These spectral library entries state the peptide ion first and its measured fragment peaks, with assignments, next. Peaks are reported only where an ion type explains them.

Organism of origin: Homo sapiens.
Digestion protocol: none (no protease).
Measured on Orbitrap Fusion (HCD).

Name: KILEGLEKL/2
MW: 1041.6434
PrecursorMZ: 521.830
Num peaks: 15
84.044 6 E-H2O immonium
84.081 81 K-NH3 immonium
86.096 100 L/I immonium
101.107 5 a(1)+
102.055 6 E immonium
132.102 18 y(1)+
234.145 7 b(4)-NH3++
260.197 9 y(2)+
300.156 11 internal LEG
512.829 6 prec-H2O++
559.345 4 y(5)+
688.388 6 y(6)+
783.461 10 b(7)+
801.472 18 y(7)+
914.556 8 y(8)+
Chance of being right: 99%